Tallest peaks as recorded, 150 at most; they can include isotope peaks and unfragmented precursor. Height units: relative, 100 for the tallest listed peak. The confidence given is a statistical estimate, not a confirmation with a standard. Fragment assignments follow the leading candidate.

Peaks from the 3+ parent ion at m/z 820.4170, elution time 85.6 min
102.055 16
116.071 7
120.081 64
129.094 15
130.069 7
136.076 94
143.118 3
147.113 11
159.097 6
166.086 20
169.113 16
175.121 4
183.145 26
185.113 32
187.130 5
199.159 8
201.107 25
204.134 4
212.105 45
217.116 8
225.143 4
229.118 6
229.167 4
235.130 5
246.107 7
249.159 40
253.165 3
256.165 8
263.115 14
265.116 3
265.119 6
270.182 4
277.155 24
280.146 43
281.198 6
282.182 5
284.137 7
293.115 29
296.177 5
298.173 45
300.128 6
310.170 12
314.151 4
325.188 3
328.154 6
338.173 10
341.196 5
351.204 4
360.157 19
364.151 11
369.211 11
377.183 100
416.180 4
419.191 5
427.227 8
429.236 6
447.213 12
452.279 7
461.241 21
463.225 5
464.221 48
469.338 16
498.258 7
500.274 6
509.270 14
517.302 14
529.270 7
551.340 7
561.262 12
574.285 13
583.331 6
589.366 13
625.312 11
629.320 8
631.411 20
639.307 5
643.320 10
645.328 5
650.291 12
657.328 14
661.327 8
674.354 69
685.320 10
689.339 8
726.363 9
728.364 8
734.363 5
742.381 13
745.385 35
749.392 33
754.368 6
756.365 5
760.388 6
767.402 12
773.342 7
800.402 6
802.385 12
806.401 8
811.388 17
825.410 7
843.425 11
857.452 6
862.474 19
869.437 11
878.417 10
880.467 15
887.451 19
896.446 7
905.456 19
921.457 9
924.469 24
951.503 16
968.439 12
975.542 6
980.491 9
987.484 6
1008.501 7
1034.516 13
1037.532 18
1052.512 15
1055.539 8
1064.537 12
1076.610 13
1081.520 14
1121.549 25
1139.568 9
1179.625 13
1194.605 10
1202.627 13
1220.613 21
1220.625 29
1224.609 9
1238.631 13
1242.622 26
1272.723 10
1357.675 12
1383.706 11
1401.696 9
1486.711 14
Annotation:
166.09: y1 +F
377.18: y3 +PN
464.22: y4 +S
674.35: y6 +PI
745.39: y7 +A
277.16: b2 +LY
806.40: b7
905.46: b8 +V
1052.51: b9 +F
1139.57: b10 +S
1238.63: b11 +V
1401.70: b12 +Y
360.16: y3-17
657.33: y6-17
728.36: y7-17
461.24: b4-18
887.45: b8-18
1034.52: b9-18
1121.55: b10-18
1220.63: b11-18
1383.71: b12-18
249.16: a2
212.11: int PN
256.17: int ALA
265.12: int YT
282.18: int LAP
293.12: int YE
364.15: int YEA
369.21: int APIS
509.27: int PISPN
574.29: int PETVF
102.06: Imm-E
120.08: Imm-F
136.08: Imm-Y
Match: LYTTPETVFSVYEALAPISPNF (99%)
Precursor mass error: -0.7 ppm
Observed mass: 2458.229 Da
Specificity: one end was not made by the enzyme

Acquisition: Protein digestion was performed with trypsin.